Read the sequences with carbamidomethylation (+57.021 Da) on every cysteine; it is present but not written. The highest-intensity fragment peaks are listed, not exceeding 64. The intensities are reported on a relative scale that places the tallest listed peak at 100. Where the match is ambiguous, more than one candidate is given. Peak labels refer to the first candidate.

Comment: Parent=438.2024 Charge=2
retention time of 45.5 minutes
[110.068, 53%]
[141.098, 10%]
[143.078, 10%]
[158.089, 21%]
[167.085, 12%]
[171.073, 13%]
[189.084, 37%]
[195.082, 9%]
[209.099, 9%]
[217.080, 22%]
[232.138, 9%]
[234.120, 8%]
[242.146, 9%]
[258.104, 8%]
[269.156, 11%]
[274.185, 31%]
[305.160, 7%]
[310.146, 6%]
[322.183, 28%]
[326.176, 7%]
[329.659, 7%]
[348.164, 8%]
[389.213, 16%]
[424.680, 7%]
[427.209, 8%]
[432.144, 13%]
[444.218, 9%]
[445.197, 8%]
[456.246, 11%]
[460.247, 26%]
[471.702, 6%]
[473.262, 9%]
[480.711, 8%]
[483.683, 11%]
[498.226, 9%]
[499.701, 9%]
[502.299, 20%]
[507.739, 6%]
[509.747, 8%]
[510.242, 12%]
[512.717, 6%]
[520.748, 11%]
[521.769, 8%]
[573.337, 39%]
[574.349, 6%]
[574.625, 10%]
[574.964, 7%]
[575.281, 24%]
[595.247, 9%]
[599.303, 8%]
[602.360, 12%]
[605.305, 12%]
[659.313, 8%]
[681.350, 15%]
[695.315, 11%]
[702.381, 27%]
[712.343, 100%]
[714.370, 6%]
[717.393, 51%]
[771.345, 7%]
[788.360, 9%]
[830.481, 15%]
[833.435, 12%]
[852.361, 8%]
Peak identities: y2 +GR 232.138, y4 +ID 460.247, y5 +D 575.281
Call: NWDIDGR [probable]
Precursor mass error: -3.5 ppm
Share of listed intensity explained: 6%
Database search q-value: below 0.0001
Taxon: Cuniculiplasma divulgatum
Neutral mass: 874.390 Da

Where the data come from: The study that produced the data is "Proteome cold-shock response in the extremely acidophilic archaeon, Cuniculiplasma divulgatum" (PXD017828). Species of origin: Cuniculiplasma divulgatum. Sample conditions: strain: S5 (JCM 30642T); material: cells; medium: modified DSMZ medium 88. For digestion, trypsin was used.